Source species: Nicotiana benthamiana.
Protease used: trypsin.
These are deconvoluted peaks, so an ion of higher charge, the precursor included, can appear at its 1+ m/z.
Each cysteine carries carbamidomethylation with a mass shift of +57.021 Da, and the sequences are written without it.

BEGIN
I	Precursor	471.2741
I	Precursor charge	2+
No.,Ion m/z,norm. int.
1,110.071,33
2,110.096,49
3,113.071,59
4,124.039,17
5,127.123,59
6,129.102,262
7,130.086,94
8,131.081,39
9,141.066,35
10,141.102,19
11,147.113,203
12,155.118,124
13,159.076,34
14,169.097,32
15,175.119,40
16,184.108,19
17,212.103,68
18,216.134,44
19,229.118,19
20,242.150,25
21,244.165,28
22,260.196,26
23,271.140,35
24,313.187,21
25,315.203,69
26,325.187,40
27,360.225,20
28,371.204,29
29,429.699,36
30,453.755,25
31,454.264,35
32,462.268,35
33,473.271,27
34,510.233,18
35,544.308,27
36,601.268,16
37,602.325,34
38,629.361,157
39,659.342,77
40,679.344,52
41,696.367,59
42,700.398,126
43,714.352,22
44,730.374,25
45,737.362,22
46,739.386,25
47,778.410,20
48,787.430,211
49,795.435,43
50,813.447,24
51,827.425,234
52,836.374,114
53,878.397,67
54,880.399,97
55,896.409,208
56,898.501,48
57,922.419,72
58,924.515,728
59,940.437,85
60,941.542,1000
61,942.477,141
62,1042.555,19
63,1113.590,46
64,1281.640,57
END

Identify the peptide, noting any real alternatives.
[Delta:H(2)C(2)]-KSAPATGGVK (confidence 90%)

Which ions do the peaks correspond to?
* 147.11 = y1 +K
* 360.23 = y4 +GGV
* 629.36 = y7 +PAT
* 700.40 = y8 +A
* 787.43 = y9 +S
* 155.12 = b1 +[Delta:H(2)C(2)]-K
* 242.15 = b2 +S
* 313.19 = b3 +A
* 696.37 = b8
* 795.44 = b9 +V
* 129.10 = y1-H2O
* 130.09 = y1-NH3
* 679.34 = b8-NH3
* 778.41 = b9-NH3
* 127.12 = a1
* 462.27 = prec-H2O++
* 941.54 = prec

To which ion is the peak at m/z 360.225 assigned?
m/z 360.225: y4, the last 4 residues (GGVK), charge 1+.

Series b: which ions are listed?
b1, b2, b3, b8 and b9.

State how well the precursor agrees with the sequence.
Since the calculated m/z is 471.2744, the error works out to -0.6 ppm.